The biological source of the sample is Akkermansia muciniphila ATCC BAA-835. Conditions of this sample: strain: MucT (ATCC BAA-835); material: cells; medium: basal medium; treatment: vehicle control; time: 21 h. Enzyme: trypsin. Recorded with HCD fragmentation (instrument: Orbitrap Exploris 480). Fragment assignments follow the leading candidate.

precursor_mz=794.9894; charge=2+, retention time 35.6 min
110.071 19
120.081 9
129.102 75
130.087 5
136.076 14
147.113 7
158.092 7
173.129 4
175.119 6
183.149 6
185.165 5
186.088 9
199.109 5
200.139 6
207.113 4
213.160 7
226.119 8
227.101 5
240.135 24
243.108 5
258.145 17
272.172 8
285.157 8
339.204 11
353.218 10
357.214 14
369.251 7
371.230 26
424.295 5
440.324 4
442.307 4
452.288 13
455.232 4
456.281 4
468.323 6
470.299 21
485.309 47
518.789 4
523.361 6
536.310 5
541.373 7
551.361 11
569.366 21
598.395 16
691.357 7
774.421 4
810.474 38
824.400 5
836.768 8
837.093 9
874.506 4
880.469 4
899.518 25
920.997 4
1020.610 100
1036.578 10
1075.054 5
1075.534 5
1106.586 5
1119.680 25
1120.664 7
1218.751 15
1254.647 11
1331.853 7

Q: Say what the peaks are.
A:
129.10 → y1-H2O
130.09 → y1-NH3
147.11 → y1
185.17 → internal IV-CO
213.16 → internal IV
226.12 → internal PQ
240.14 → b2-H2O
258.15 → b2
339.20 → internal IPQ
353.22 → b3-H2O
371.23 → b3
440.32 → internal KIVV
442.31 → a4
452.29 → b4-H2O
470.30 → b4
485.31 → y4
536.31 → internal PIPDI
541.37 → a5
551.36 → b5-H2O
569.37 → b5
598.40 → y5
810.47 → y7
1020.61 → y9
1119.68 → y10
1218.75 → y11

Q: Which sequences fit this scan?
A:
1. EKIVVPIPDIPQLK (99%)